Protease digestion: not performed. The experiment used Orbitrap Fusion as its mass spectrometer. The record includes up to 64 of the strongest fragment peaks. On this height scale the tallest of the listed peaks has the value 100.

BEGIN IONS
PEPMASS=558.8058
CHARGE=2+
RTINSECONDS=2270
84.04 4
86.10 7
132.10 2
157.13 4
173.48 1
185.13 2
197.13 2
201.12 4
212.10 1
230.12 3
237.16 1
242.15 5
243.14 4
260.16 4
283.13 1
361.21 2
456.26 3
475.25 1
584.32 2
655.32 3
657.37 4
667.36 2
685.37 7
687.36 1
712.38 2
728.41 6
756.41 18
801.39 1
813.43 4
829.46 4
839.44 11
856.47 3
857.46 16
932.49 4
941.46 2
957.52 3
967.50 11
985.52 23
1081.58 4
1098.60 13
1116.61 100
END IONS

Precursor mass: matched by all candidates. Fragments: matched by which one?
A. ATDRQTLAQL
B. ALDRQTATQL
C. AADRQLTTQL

Answer: B (ALDRQTATQL). The counts of b and y ions that match are 4 for A, 11 for B and 6 for C.

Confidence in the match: 99%
Assigned peaks:
| m/z | ion |
|---|---|
| 84.04 | imm(Q-NH3) |
| 86.10 | imm(L/I) |
| 132.10 | y1 |
| 157.13 | a2 |
| 185.13 | b2 |
| 212.10 | internal-QT-H2O |
| 230.12 | internal-QT |
| 242.15 | y2-H2O |
| 243.14 | y2-NH3 |
| 260.16 | y2 |
| 361.21 | y3 |
| 456.26 | b4 |
| 584.32 | b5 |
| 657.37 | a6 |
| 667.36 | b6-H2O |
| 685.37 | b6 |
| 728.41 | a7 |
| 756.41 | b7 |
| 829.46 | a8 |
| 839.44 | b8-H2O |
| 857.46 | b8 |
| 932.49 | y8 |
| 957.52 | a9 |
| 967.50 | b9-H2O |
| 985.52 | b9 |
| 1116.61 | p |